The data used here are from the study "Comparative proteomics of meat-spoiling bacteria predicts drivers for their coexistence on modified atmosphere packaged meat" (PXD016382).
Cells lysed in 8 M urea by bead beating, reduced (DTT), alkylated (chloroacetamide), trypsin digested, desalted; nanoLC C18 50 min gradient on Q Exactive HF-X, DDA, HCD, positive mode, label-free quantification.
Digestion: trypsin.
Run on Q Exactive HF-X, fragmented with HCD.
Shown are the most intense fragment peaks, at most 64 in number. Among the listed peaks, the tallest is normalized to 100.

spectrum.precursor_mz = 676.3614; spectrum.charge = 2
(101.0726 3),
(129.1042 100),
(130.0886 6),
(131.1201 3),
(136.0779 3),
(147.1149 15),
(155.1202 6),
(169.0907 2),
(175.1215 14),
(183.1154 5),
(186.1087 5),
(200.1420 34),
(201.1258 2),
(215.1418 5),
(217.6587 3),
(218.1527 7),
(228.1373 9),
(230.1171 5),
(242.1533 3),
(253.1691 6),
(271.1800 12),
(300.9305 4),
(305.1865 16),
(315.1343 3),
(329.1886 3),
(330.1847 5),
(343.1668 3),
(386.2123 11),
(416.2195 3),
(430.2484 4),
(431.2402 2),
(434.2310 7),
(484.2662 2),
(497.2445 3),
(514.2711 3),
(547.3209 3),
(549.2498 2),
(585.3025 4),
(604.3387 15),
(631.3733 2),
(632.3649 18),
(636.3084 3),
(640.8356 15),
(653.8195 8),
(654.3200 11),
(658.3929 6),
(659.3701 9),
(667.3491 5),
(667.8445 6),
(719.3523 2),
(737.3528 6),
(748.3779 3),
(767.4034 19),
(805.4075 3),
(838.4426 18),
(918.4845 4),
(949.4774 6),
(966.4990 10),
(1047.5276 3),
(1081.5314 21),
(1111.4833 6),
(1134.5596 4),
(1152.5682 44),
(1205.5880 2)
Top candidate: AKADQAYGLESAK (prob. 90%)
Modified residues: none; Error: +22.4 ppm; Intensity explained: 73%; Cleavages seen: 12 of 12; Source protein: Flotillin (CKN69_01455, A0A2R7ZYP2); Location: 264-276
Peak annotations: 147.11 y1 | 218.15 y2 | 305.19 y3 | 434.23 y4 | 547.32 y5 | 604.34 y6 | 767.40 y7 | 838.44 y8 | 966.50 y9 | 1081.53 y10 | 1152.57 y11 | 640.84 y12^2 | 200.14 b2 | 271.18 b3 | 386.21 b4 | 514.27 b5 | 585.30 b6 | 748.38 b7 | 918.48 b9 | 1047.53 b10 | 1134.56 b11 | 1205.59 b12 | 129.10 y1-H2O | 130.09 y1-NH3 | 201.13 y2-NH3 | 416.22 y4-H2O | 949.48 y9-NH3 | 183.12 b2-NH3 | 253.17 b3-H2O | 497.24 b5-NH3 | 667.35 p-H2O^2 | 667.84 p-NH3^2 | 315.13 internal ADQ | 101.07 immonium Q | 136.08 immonium Y